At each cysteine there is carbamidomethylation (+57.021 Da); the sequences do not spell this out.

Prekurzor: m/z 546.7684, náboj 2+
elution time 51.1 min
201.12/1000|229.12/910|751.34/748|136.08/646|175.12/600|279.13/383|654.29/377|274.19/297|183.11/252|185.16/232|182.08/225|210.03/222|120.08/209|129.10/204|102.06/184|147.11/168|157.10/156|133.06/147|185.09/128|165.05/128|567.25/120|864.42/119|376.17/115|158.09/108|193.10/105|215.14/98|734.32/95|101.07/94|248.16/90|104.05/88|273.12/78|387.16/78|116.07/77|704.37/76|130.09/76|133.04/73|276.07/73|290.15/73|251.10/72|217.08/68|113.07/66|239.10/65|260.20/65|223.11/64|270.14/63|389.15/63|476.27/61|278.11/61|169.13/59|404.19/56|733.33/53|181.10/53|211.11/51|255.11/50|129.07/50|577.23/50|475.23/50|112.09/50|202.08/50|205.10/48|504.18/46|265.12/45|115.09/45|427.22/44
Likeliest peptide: VELPSYNDR [0.99]
Mods: none
Chemical formula: C47H73N13O17
Calculated monoisotopic mass: 1091.5247 Da
Precursor mass error: -2.3 ppm
Cleavages seen: 7 of 8
Precursor neutral mass: 1091.522 Da
Residues whose order the peaks leave open: V1-E2
Fragment annotation: 175.12 = y1 +R | 290.15 = y2 +D | 404.19 = y3 +N | 567.25 = y4 +Y | 654.29 = y5 +S | 751.34 = y6 +P | 376.17 = y6 2+ | 864.42 = y7 +L | 229.12 = b2 +VE | 158.09 = y1-NH3 | 273.12 = y2-NH3 | 387.16 = y3-NH3 | 733.33 = y6-H2O | 734.32 = y6-NH3 | 211.11 = b2-H2O | 201.12 = a2 | 157.10 = internal PS-CO | 185.09 = internal PS | 223.11 = internal SY-CO | 251.10 = internal SY | 278.11 = internal YN | 427.22 = internal ELPS | 577.23 = internal PSYND | 102.06 = E immonium | 112.09 = R-NH3 immonium | 136.08 = Y immonium

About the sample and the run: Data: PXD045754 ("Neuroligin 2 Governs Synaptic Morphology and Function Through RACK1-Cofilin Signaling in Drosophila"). Sample source (organism): Drosophila melanogaster. Sample conditions: extract: affinity pull-down. Proteins were cut into peptides with trypsin. Fragmentation by HCD; spectra measured on Q Exactive.